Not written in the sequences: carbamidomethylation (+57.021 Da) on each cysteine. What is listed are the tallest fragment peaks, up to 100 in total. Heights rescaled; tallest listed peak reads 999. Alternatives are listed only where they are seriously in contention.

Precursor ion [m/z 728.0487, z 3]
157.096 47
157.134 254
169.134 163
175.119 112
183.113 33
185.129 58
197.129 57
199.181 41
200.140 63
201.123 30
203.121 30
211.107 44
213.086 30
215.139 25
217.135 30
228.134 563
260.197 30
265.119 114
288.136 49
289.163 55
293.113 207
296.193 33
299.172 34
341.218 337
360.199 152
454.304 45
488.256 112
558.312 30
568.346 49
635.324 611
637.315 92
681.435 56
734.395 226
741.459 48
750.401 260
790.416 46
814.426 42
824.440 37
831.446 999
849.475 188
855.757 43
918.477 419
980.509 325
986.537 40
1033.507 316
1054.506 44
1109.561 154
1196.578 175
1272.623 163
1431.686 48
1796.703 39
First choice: INIINLASFYDSPVFQANR
Match confidence: 99%
Modified residues: none; Formula: C100H152N26O29; Theoretical neutral mass: 2181.1219 Da; Bond coverage: 15 of 18; Protein: DNA replication licensing factor MCM2 (NEMVEDRAFT_v1g191344, A7SMI2); Protein positions: 791-809; Species: Nematostella vectensis; Neutral mass: 2181.124 Da
Fragment assignments:
- 157.134: int. LA-CO
- 169.134: int. PV-CO
- 175.119: y1
- 185.129: int. LA
- 197.129: int. PV
- 200.140: a2
- 211.107: b2-NH3
- 228.134: b2
- 289.163: y2
- 299.172: int. NLA
- 341.218: b3
- 360.199: y3
- 454.304: b4
- 488.256: y4
- 568.346: b5
- 635.324: y5
- 681.435: b6
- 734.395: y6
- 814.426: y7-NH3
- 831.446: y7
- 918.477: y8
- 1033.507: y9
- 1196.578: y10

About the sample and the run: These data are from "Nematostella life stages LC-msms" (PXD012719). Source organism: Nematostella vectensis. The protein sample was treated with trypsin for digestion. Measurements were performed with Q Exactive as the instrument. The peak lists were processed by MaxQuant, which moves fragments of known charge to their 1+ m/z.